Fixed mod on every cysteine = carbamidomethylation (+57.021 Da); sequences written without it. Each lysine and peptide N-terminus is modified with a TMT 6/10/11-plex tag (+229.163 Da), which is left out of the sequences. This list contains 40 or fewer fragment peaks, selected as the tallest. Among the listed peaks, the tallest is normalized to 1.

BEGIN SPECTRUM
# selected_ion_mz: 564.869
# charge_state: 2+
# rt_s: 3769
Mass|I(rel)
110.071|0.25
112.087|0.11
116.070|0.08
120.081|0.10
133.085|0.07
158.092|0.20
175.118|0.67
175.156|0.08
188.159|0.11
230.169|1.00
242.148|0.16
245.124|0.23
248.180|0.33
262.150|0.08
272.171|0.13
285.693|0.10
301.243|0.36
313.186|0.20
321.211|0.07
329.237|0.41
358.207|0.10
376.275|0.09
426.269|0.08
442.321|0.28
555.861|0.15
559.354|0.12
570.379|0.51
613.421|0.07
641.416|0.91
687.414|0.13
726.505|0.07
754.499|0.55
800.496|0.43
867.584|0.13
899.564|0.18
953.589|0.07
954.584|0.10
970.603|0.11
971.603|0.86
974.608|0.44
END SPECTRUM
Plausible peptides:
* VLQALLSR (99%)
PTMs: only the fixed ones; Monoisotopic mass: 1127.7229 Da; Intensity explained: 69%; Precursor neutral mass: 1127.723 Da; Order not shown by the fragments: none
Marked peaks: 112.09 (imm R-NH3); 158.09 (y1-NH3); 175.12 (y1); 230.17 (intact tag); 242.15 (internal-LQ); 245.12 (y2-NH3); 262.15 (y2); 301.24 (a1); 313.19 (internal-LQA); 329.24 (b1); 358.21 (y3-NH3); 426.27 (internal-LQAL); 442.32 (b2); 555.86 (parent-H2O²⁺); 559.35 (y5); 570.38 (b3); 613.42 (a4); 641.42 (b4); 687.41 (y6); 726.51 (a5); 754.50 (b5); 800.50 (y7); 867.58 (b6)

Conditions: Digest: trypsin.